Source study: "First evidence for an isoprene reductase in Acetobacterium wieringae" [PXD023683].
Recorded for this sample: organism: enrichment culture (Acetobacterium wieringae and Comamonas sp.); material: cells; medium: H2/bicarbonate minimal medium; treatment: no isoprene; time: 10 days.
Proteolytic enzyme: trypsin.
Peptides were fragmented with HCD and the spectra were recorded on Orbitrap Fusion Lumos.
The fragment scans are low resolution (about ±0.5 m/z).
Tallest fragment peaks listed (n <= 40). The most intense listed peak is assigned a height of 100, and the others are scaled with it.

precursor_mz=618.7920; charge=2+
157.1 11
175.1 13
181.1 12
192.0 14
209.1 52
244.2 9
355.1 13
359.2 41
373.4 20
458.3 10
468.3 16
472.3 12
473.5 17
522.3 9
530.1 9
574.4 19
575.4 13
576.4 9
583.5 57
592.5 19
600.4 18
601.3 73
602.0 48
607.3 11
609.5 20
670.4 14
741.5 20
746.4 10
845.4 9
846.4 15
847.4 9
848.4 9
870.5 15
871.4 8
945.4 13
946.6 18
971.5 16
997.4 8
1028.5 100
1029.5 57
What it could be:
1. AHGTEAGFYGAR (very strong)
PTMs: none; Molecular formula: C54H77N17O17; Mass error: +0.9 ppm; Bond coverage: 7 of 11; Order not fixed by the main ion series: G7-A11
What each peak is:
- 175.1: y(1)
- 670.4: y(6)
- 741.5: y(7)
- 870.5: y(8)
- 971.5: y(9)
- 1028.5: y(10)
- 583.5: y(11)(2+)
- 209.1: b(2)
- 157.1: y(1)-18
- 574.4: y(11)-18(2+)
- 181.1: a(2)
- 468.3: a(5)
- 871.4: y(8) 13C
- 1029.5: y(10) 13C